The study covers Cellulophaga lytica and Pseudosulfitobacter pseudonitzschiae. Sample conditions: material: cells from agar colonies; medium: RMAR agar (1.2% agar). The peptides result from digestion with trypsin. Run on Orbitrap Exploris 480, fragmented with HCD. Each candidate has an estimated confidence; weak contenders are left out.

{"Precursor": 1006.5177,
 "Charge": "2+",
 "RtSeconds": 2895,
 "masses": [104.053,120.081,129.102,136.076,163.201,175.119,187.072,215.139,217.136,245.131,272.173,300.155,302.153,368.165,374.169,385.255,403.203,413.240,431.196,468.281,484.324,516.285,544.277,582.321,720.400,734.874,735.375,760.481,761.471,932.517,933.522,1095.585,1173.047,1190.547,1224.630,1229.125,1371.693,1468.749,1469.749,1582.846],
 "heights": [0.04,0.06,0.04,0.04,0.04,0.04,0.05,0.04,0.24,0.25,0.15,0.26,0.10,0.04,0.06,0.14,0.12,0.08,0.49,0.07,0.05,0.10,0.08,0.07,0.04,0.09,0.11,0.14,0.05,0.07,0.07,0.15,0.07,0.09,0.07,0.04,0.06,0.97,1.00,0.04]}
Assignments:
175.119,y1
272.173,y2
385.255,y3
484.324,y4
932.517,y8
1095.585,y9
1224.630,y10
1371.693,y11
1468.749,y12
734.874,y12 2+
245.131,b2
302.153,b3
431.196,b4
544.277,b5
217.136,a2
403.203,a4
516.285,a5
187.072,internal-GE
300.155,internal-LGE
374.169,internal-PFE
413.240,internal-LGEI
104.053,immonium M
120.081,immonium F
136.076,immonium Y
735.375,y12 2+ isotope
933.522,y8 isotope
1469.749,y12 isotope
ID: MLGEIPFEYGDYIVIPR [confident]
Molecular formula: C95H142N20O26S
Calculated monoisotopic mass: 2011.0125 Da
Precursor mass error: +4.2 ppm
Explained intensity: 86%
Cleavages seen: 12 of 16
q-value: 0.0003
Organism: Cellulophaga lytica
Measured neutral mass: 2011.021 Da
Cleavage: one end was not made by the enzyme
Stretches of unproven order: M1-L2, G10-I13